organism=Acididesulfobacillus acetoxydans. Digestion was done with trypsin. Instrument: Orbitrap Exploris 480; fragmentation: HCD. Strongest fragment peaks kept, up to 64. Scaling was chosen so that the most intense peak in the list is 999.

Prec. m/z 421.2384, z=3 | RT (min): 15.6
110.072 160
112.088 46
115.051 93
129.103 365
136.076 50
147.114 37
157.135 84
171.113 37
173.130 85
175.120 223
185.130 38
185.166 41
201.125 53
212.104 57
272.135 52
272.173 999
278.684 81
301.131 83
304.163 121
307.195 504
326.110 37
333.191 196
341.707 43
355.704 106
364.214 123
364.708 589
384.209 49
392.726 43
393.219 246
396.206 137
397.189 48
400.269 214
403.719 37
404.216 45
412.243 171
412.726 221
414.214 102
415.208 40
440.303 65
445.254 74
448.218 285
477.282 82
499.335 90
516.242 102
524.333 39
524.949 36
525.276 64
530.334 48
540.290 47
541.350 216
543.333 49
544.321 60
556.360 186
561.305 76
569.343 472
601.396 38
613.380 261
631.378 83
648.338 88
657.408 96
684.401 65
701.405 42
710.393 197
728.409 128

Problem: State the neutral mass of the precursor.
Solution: Using (m/z − 1.00728) × 3, the mass is 1260.693 Da.

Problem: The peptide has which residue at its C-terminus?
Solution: R = arginine.

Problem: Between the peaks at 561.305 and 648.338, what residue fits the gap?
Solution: gap=87.033; residue=serine (S); residue mass=87.032

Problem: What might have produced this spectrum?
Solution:
1) LKAMVASLDGTR (0.99)

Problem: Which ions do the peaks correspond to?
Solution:
ion	m/z
immonium R-NH3	112.088
y1	175.120
b5++	272.173
y3	333.191
y4	448.218
b5	543.333
y5	561.305
y6	648.338
b7	701.405

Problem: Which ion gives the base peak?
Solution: m/z 272.173 is due to b5++, that is, the first 5 residues (LKAMV), charge 2+.

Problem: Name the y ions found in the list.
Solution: y1, y3, y4, y5 and y6.